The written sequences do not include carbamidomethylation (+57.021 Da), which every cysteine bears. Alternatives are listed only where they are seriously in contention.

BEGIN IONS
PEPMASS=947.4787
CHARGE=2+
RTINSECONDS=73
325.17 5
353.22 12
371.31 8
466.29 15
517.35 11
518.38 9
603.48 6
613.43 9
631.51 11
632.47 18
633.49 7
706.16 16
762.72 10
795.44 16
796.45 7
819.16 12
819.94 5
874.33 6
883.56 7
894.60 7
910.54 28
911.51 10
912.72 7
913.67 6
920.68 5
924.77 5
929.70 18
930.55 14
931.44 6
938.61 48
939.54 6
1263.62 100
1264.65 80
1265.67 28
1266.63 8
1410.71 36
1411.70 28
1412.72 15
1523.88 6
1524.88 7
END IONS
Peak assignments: {"y4": 517.35, "y5": 632.47, "y6": 795.44, "y7": 910.54, "y10": 1263.62, "y11": 1410.71, "y11++": 706.16, "y12": 1523.88, "y12++": 762.72, "y13++": 819.16, "b5": 631.51, "b3-H2O": 353.22, "b4-H2O": 466.29, "b5-H2O": 613.43, "a5": 603.48, "parent-H2O++": 938.61, "y5 13C": 633.49, "y6 13C": 796.45, "y7 13C": 911.51, "y10 13C": 1264.65, "y11 13C": 1411.70, "y12 13C": 1524.88}
Ranked matches:
1. EQIIFPE[Methyl]IDYDKVDR, probability 0.80

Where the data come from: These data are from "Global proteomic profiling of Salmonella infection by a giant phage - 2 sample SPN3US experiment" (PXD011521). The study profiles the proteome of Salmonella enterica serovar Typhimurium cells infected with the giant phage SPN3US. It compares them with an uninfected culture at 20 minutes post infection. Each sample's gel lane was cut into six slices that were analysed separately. Cells pelleted and boiled in SDS buffer; SDS-PAGE with six gel slices per lane; TCEP reduction, iodoacetamide alkylation, trypsin digestion; label-free HPLC-ESI-MS/MS on an LTQ Orbitrap Velos Pro. Proteolysis: trypsin. MS/MS acquired on LTQ Orbitrap Velos. The fragment scans are low resolution (about ±0.5 m/z).